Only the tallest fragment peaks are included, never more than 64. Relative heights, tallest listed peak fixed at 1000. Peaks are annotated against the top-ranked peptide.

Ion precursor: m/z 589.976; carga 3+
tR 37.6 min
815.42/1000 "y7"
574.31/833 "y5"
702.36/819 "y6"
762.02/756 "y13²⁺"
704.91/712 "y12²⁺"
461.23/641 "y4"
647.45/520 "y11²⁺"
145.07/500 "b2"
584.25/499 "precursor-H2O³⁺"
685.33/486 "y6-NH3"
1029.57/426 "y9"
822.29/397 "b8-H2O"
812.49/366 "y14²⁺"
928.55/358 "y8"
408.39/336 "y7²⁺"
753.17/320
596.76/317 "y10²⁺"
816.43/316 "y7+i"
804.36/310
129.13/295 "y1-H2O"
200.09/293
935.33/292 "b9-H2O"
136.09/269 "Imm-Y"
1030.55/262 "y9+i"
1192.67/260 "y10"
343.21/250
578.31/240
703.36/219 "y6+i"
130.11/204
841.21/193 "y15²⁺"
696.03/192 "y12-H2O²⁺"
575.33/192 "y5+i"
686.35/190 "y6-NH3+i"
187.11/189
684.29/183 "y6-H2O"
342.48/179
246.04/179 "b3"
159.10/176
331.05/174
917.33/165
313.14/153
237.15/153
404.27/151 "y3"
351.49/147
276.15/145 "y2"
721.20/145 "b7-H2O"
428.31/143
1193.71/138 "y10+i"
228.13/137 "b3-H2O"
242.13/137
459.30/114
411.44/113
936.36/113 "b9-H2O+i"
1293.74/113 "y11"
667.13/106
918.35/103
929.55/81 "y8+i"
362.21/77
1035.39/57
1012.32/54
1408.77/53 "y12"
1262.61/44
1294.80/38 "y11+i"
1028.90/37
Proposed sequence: SGTNDTYTIIQLGKEK [0.99]
PTMs: none
Bond coverage: 14 of 15
Protein: Rab11 family-interacting protein 2 (Rab11fip2, G3XA57)
Residues: 31-46
Precursor neutral mass: 1766.906 Da

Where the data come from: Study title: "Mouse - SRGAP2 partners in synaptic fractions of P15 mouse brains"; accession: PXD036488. Sampled organism(s): Mus musculus. Sample conditions: strain: Swiss; material: brain synaptic membrane fraction; time: postnatal day 15; extract: co-immunoprecipitation, on-bead tryptic digest. The proteins underwent trypsin digestion. Precursors were fragmented using HCD; instrument: Orbitrap Fusion. Fragments were measured at unit resolution, so match them within 0.5 m/z.